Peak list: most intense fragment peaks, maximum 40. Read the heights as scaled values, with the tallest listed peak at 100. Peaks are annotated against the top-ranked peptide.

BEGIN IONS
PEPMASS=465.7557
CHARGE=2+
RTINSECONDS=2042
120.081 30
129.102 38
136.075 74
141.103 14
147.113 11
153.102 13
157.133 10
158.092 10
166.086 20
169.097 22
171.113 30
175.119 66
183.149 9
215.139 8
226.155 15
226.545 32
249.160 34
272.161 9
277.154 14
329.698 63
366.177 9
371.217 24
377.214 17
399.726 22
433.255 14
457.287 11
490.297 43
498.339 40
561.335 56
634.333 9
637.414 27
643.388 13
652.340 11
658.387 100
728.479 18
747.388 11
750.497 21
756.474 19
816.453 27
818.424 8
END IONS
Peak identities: y1 (166.086), b6 (652.340), b2-NH3 (169.097), b6-H2O (634.333), imm(F) (120.081)
Proposed sequence: KGHEVTIF [tentative, 60%]

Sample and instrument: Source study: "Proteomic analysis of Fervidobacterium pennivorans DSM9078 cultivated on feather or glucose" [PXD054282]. Sample origin: Fervidobacterium pennivorans DSM 9078. The sample: strain: DSM 9078; genome: CP003260. Proteolytic enzyme: trypsin. The data come from Orbitrap Exploris 480.